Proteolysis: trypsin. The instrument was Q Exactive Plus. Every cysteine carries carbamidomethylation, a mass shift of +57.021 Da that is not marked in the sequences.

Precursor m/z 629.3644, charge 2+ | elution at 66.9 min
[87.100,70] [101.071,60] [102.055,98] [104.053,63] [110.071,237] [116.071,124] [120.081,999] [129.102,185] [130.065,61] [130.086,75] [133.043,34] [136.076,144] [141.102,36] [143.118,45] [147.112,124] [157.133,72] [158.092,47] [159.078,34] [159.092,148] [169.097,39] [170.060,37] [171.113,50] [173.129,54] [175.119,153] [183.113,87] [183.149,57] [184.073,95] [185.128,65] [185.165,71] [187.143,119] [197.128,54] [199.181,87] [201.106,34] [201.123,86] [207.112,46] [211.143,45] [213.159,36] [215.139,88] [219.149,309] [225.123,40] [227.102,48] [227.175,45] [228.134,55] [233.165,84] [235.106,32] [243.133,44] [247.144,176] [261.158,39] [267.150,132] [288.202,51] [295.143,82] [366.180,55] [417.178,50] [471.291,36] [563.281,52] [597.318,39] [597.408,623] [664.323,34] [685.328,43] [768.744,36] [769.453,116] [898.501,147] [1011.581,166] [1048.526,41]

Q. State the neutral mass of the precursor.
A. Neutral mass = 2 × (m/z − 1.00728) = 1256.714 Da.

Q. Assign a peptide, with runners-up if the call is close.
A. VFLEGDPLVLR
Assignment confidence: secure
Lower-ranked matches: n/a

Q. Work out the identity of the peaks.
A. 102.055 -> imm E, 120.081 -> imm F, 158.092 -> y1-NH3, 175.119 -> y1, 183.149 -> internal-PL-CO, 185.165 -> internal-LV-CO, 211.143 -> internal-PL, 213.159 -> internal-LV, 215.139 -> internal-LE-CO, 219.149 -> a2, 225.123 -> internal-LE-H2O, 233.165 -> internal-FL-CO, 243.133 -> internal-LE, 247.144 -> b2, 261.158 -> internal-FL, 288.202 -> y2, 597.408 -> y5, 769.453 -> y7, 898.501 -> y8, 1011.581 -> y9

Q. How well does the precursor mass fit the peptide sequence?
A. Theoretical m/z 629.3637; mass error +1.1 ppm.

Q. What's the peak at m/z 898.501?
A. The identity of the m/z 898.501 peak is y8: the last 8 residues (EGDPLVLR), charge 1+.

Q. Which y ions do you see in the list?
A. y1, y2, y5, y7, y8 and y9.